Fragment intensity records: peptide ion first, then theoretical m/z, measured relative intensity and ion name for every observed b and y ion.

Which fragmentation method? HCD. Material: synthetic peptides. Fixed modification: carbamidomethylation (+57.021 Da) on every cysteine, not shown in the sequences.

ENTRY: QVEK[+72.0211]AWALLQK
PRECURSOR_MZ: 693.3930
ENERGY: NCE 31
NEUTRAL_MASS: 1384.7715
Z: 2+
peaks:
147.113   65 = y1
228.134   51 = b2
275.171   47 = y2
357.177   37 = b3
388.255   34 = y3
415.250   2 = y7^2
443.227   12 = b7^2
501.340   31 = y4
556.311   6 = b9^2
557.293   13 = b4
572.377   51 = y5
628.330   18 = b5
758.456   55 = y6
814.409   5 = b6
829.493   100 = y7
885.446   9 = b7
998.531   3 = b8
1029.609   18 = y8
1158.652   36 = y9
1239.673   2 = b10
1257.720   3 = y10
//

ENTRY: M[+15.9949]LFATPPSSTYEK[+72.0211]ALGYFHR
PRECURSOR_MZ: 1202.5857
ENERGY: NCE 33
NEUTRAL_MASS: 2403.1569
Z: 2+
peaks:
175.119   50 = y1
261.127   42 = b2
408.195   48 = b3
863.452   23 = y7
912.949   100 = y15^2
1063.568   17 = y8
1456.722   14 = y11
1543.754   17 = y12
1727.839   23 = y14
1824.891   78 = y15
//

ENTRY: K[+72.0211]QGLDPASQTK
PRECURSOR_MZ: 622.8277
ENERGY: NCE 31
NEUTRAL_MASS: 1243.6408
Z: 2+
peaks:
147.113   16 = y1
248.160   10 = y2
329.182   72 = b2
356.187   1 = b6^2
376.219   6 = y3
386.203   34 = b3
391.706   1 = b7^2
430.230   1 = y8^2
463.251   15 = y4
499.287   9 = b4
522.770   4 = y10^2
534.288   3 = y5
614.314   39 = b5
631.341   100 = y6
746.368   30 = y7
782.404   4 = b7
859.452   6 = y8
869.436   3 = b8
916.473   98 = y9
997.495   3 = b9
1044.532   11 = y10
1098.543   1 = b10
//

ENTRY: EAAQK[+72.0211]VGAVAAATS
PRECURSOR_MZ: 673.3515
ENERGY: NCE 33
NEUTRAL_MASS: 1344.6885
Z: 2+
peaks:
106.050   4 = y1
201.087   21 = b2
207.098   80 = y2
272.124   10 = b3
278.135   6 = y3
349.172   3 = y4
378.698   13 = b7^2
400.183   9 = b4
414.217   38 = b8^2
463.751   62 = b9^2
499.269   34 = b10^2
534.788   5 = b11^2
600.299   30 = b5
699.367   24 = b6
756.389   13 = b7
827.426   100 = b8
926.494   42 = b9
997.531   20 = b10
1068.568   8 = b11
//

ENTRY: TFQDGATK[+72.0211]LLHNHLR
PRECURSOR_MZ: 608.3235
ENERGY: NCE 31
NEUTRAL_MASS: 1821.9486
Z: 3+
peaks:
175.119   55 = y1
249.123   62 = b2
288.203   20 = y2
338.686   6 = y5^2
377.182   15 = b3
395.228   1 = y6^2
425.262   34 = y3
451.770   11 = y7^2
539.305   45 = y4
551.828   20 = y8^2
602.352   55 = y9^2
620.267   8 = b6
637.870   17 = y10^2
666.381   100 = y11^2
676.364   67 = y5
699.854   2 = b12^2
721.315   1 = b7
723.894   94 = y12^2
787.924   70 = y13^2
789.448   58 = y6
861.458   12 = y14^2
902.532   33 = y7
1034.515   1 = b9
1102.648   20 = y8
1203.696   7 = y9
1274.733   1 = y10
1331.754   4 = y11
1446.781   2 = y12
//

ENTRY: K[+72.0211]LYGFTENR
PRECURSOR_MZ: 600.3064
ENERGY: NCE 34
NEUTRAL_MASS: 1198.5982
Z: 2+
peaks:
175.119   81 = y1
289.162   11 = y2
314.207   17 = b2
341.184   4 = b5^2
418.204   4 = y3
477.271   9 = b3
519.252   11 = y4
666.321   5 = y5
723.342   36 = y6
886.405   100 = y7
999.489   22 = y8
//

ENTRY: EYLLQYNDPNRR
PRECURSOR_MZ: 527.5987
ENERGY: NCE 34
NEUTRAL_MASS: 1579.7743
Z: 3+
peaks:
175.119   46 = y1
271.662   100 = y4^2
293.113   15 = b2
329.175   4 = y5^2
331.220   2 = y2
386.196   4 = y6^2
406.197   4 = b3
445.263   1 = y3
467.728   54 = y7^2
531.757   69 = y8^2
542.316   62 = y4
588.299   89 = y9^2
644.841   56 = y10^2
657.343   1 = y5
726.373   5 = y11^2
771.386   2 = y6
//

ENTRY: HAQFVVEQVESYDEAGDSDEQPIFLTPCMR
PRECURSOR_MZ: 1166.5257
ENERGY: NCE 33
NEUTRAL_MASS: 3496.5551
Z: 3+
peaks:
175.119   23 = y1
209.103   11 = b2
337.162   8 = b3
484.230   17 = b4
563.243   100 = y4
583.299   29 = b5
584.293   9 = b10^2
664.291   53 = y5
682.367   26 = b6
777.375   24 = y6
811.410   18 = b7
924.443   42 = y7
939.468   20 = b8
1037.527   5 = y8
1038.537   21 = b9
1134.580   69 = y9
1167.579   47 = b10
1254.611   10 = b11
1262.638   10 = y10
1765.788   6 = y15
//

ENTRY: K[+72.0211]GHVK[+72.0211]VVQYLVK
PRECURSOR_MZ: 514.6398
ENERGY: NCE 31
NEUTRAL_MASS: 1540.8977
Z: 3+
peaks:
147.113   55 = y1
246.181   100 = y2
258.145   7 = b2
347.698   50 = b5^2
359.265   50 = y3
375.231   6 = y6^2
395.204   26 = b3
397.232   13 = b6^2
446.766   1 = b7^2
494.272   15 = b4
510.795   2 = b8^2
522.329   28 = y4
524.824   11 = y8^2
592.327   2 = b9^2
642.887   2 = y10^2
650.387   23 = y5
671.398   7 = y11^2
694.388   32 = b5
698.403   2 = b11^2
749.456   24 = y6
793.457   37 = b6
848.524   9 = y7
892.525   6 = b7
1020.584   7 = b8
1048.640   3 = y8
1147.708   1 = y9
1183.647   1 = b9
//

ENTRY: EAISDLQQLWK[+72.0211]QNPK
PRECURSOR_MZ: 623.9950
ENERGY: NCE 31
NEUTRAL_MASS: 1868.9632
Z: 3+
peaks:
147.113   34 = y1
201.087   32 = b2
244.166   64 = y2
314.171   13 = b3
343.695   12 = y5^2
358.208   44 = y3
436.735   28 = y6^2
486.267   44 = y4
493.277   13 = y7^2
516.230   44 = b5
557.306   8 = y8^2
621.336   9 = y9^2
629.314   33 = b6
686.383   62 = y5
872.462   100 = y6
885.431   12 = b8
985.547   21 = y7
998.515   1 = b9
1113.605   15 = y8
1184.595   1 = b10
1241.664   2 = y9
//

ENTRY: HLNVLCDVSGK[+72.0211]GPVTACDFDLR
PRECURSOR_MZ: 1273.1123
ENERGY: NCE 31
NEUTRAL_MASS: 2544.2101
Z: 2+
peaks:
175.119   83 = y1
251.150   67 = b2
288.203   100 = y2
365.193   43 = b3
403.230   4 = y3
464.262   40 = b4
550.298   31 = y4
577.346   43 = b5
665.325   3 = y5
676.835   7 = b12^2
774.896   13 = b14^2
797.880   6 = y14^2
997.441   7 = y8
1041.485   13 = y18^2
1095.525   5 = b10
1096.509   8 = y9
1250.583   15 = y11
1295.641   7 = b11
1352.663   28 = b12
1507.721   10 = y13
1649.832   3 = b15
1720.869   2 = b16
//

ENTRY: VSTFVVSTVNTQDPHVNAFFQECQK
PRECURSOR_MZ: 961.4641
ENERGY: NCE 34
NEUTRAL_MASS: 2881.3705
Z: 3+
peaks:
147.113   15 = y1
187.108   21 = b2
275.171   12 = y2
288.155   29 = b3
435.202   30 = y3
435.224   58 = b4
534.292   41 = b5
564.245   23 = y4
633.361   9 = b6
692.303   26 = y5
704.327   13 = y11^2
720.393   8 = b7
752.854   52 = y12^2
839.372   42 = y6
924.920   8 = y15^2
981.942   16 = y16^2
986.440   30 = y7
1031.476   8 = y17^2
1057.477   26 = y8
1082.000   13 = y18^2
1125.516   19 = y19^2
1171.520   64 = y9
1175.050   18 = y20^2
1224.584   6 = y21^2
1224.595   6 = b22^2
1270.589   36 = y10
1407.647   15 = y11
1504.700   100 = y12
1619.727   10 = y13
1962.876   7 = y16
//